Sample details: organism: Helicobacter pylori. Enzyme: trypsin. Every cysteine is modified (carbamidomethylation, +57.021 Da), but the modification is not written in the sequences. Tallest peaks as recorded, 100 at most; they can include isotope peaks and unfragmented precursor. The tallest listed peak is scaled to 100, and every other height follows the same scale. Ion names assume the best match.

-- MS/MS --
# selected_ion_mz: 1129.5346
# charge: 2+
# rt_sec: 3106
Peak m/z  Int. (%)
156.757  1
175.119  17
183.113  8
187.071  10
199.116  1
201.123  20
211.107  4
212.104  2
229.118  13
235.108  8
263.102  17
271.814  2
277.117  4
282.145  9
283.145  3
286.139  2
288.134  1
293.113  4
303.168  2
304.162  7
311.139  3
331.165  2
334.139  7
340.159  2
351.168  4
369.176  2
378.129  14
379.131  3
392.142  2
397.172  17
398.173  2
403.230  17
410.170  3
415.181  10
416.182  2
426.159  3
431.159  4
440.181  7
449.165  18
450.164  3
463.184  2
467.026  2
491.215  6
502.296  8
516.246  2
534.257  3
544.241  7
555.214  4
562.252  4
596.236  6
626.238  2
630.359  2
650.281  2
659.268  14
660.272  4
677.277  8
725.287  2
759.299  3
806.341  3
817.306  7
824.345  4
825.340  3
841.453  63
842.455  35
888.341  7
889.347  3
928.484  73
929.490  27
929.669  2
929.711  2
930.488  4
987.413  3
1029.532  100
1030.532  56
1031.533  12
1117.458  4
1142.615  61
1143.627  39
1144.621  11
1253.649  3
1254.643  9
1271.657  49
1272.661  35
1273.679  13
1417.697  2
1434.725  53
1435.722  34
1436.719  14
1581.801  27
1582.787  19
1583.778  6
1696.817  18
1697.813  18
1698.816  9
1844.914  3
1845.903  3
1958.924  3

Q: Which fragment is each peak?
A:
175.12	y1
187.07	int. AD
201.12	a2
211.11	b2-18
212.10	int. PN
229.12	b2
235.11	int. DF-28
263.10	int. DF
282.15	b3-18
283.15	int. FY-28
286.14	int. VAD
293.11	int. YE
304.16	y2
311.14	int. FY
334.14	int. ADF
340.16	int. PNQ
378.13	int. DFD
379.13	int. DFD iso1
397.17	b4-18
398.17	b4-18 iso1
403.23	y3
410.17	int. FDF
415.18	b4
416.18	b4 iso1
440.18	int. FYE
449.17	int. ADFD
450.16	int. ADFD iso1
502.30	y4
534.26	a5
544.24	b5-18
562.25	b5
630.36	y5
659.27	b6-18
660.27	b6-18 iso1
677.28	b6
806.34	b7-18
824.35	b7
841.45	y7
842.46	y7 iso1
928.48	y8
929.49	y8 iso1
930.49	y8 iso2
987.41	b8
1029.53	y9
1030.53	y9 iso1
1031.53	y9 iso2
1142.62	y10
1143.63	y10 iso1
1144.62	y10 iso2
1253.65	y11-18
1254.64	y11-17
1271.66	y11
1272.66	y11 iso1
1417.70	y12-17
1434.73	y12
1435.72	y12 iso1
1436.72	y12 iso2
1581.80	y13
1696.82	y14
1697.81	y14 iso1
1698.82	y14 iso2
1958.92	y16

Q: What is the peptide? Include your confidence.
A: EVADFDFYEITSPNQVVER
Confidence in the match: high
Other possibilities: n/a

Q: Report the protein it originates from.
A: Hydroxyacid dehydrogenase (BB468_04835, A0AB36S3N4, Helicobacter pylori), residues 25 to 43 (shared; other genes: 6).